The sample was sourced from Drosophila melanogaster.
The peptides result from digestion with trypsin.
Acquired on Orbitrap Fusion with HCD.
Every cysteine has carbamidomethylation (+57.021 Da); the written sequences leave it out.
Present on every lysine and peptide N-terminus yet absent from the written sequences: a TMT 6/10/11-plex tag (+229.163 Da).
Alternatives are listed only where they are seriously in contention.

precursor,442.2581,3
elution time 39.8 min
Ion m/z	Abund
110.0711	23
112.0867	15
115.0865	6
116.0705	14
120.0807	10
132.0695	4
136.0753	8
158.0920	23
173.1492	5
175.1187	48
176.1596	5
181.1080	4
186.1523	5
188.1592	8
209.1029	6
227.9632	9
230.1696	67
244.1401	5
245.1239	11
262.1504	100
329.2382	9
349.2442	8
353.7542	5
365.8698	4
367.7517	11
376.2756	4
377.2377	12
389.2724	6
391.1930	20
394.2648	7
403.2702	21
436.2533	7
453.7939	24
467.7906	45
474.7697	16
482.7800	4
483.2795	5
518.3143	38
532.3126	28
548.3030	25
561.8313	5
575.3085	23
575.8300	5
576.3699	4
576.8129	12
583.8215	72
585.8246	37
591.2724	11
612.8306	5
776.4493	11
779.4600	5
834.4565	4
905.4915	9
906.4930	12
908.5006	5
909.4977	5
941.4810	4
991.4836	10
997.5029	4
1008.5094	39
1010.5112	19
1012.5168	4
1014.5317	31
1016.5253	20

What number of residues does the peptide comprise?
7 residues long.

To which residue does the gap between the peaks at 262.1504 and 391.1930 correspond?
Gap of 129.0426 observed, consistent with residue mass 129.0426 for glutamate (E).

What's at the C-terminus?
The residue is arginine (R).

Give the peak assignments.
175.12 (y(1)), 262.15 (y(2)), 391.19 (y(3)), 591.27 (y(5)), 474.77 (y(6)^2), 377.24 (b(1)), 367.75 (b(2)^2), 403.27 (b(3)^2), 467.79 (b(4)^2), 532.31 (b(5)^2), 575.83 (b(6)^2), 158.09 (y(1)-17), 244.14 (y(2)-18), 245.12 (y(2)-17), 394.26 (b(3)-18^2), 349.24 (a(1)), 436.25 (parent-18^3), 112.09 (immonium R-17), 120.08 (immonium F), 230.17 (intact tag)

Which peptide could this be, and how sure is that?
FKAEESR (99%)

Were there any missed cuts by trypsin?
1; cleavage was missed after K2.

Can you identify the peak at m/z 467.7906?
That peak, m/z 467.7906, is b(4)^2: the first 4 residues (FKAE), charge 2+.

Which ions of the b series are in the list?
b1, b2, b3, b4, b5 and b6.